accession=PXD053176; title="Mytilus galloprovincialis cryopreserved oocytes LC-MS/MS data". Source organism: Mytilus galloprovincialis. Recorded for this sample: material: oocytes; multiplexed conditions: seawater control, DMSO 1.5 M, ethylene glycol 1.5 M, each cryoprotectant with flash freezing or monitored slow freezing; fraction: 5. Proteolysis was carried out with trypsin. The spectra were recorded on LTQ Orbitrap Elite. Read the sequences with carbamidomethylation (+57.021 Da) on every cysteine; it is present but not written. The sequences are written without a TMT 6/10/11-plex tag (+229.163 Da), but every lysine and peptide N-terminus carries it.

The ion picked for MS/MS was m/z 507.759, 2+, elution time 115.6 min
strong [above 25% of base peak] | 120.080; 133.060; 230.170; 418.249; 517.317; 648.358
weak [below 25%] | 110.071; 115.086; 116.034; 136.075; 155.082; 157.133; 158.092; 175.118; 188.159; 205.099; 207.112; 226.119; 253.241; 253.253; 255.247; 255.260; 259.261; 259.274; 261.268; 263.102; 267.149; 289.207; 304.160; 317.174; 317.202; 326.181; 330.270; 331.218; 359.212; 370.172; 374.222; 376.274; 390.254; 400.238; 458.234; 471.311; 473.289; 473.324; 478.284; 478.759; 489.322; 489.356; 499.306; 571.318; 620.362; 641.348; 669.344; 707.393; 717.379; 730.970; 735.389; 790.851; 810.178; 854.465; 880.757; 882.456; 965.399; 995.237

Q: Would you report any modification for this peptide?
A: No, none to report.

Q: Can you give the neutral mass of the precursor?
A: 1013.503 Da, obtained as 2 × (m/z − 1.00728).

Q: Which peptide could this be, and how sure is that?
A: STVMSFN (98%)

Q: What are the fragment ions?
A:
- 116.034: y1-NH3
- 120.080: imm F
- 133.060: y1
- 230.170: intact tag
- 263.102: y2-NH3
- 289.207: a1
- 317.202: b1
- 390.254: a2
- 400.238: b2-H2O
- 418.249: b2
- 489.322: a3
- 499.306: b3-H2O
- 517.317: b3
- 620.362: a4
- 648.358: b4
- 707.393: a5
- 717.379: b5-H2O
- 735.389: b5
- 854.465: a6
- 882.456: b6